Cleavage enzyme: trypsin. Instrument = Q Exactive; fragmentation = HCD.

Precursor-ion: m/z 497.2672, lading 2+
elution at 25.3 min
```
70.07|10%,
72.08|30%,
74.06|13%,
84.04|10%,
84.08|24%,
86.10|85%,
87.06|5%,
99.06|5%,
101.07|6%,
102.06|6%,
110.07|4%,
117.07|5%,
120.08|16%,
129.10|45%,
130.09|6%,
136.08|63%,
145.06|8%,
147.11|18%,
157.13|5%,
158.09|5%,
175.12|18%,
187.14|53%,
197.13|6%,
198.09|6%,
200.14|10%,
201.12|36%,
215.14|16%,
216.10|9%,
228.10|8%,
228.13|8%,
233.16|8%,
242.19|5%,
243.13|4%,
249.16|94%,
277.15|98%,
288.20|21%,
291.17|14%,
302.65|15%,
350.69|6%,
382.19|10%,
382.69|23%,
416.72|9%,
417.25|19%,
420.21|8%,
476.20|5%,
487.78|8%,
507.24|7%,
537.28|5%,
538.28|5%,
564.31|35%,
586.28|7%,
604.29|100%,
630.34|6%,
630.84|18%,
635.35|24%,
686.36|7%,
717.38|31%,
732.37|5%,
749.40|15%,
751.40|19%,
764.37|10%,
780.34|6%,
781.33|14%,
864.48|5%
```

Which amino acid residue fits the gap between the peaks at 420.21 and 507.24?
The gap equals 87.03 and corresponds to serine (S), which has a residue mass of 87.03.

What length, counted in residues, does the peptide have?
9 residues.

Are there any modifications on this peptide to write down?
None.

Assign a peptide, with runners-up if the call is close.
1. YLIPSESGK - secure

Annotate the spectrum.
70.07 = imm P, 84.04 = imm E-H2O, 84.08 = imm K-NH3, 86.10 = imm L/I, 102.06 = imm E, 117.07 = int. SG-CO, 129.10 = y1-H2O, 130.09 = y1-NH3, 136.08 = imm Y, 145.06 = int. SG, 147.11 = y1, 249.16 = a2, 277.15 = b2, 291.17 = y3, 302.65 = y6(2+), 420.21 = y4, 507.24 = y5, 586.28 = y6-H2O, 604.29 = y6, 717.38 = y7

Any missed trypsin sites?
None present.